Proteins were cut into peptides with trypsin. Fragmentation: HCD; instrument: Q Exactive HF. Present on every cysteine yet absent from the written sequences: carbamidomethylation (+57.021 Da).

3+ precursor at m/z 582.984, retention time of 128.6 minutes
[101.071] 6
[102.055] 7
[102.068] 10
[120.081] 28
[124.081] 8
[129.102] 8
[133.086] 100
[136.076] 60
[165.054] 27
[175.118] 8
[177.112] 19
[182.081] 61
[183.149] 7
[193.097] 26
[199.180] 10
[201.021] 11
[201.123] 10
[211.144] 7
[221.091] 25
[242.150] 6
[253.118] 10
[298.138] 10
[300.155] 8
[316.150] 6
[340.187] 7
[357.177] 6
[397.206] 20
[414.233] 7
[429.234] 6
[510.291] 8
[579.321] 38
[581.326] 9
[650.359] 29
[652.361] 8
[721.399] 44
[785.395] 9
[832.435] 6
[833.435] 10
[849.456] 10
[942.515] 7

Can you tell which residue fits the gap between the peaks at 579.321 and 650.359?
A gap of 71.038 fits alanine (A), residue mass 71.037.

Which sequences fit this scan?
#1 VSELGLADLQAAYQLR, 0.99

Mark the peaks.
175.118 y1, 579.321 y4, 650.359 y5, 721.399 y6, 849.456 y7, 316.150 b3, 429.234 b4, 785.395 b8, 832.435 y7-NH3, 298.138 b3-H2O, 581.326 b6-H2O, 652.361 b7-H2O, 242.150 internal GLA, 300.155 internal ELG, 357.177 internal DLQ, 101.071 imm Q, 102.055 imm E, 136.076 imm Y

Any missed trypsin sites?
No missed cleavages.

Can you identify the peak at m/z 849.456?
Assignment for m/z 849.456: y7, i.e. the last 7 residues (QAAYQLR), charge 1+.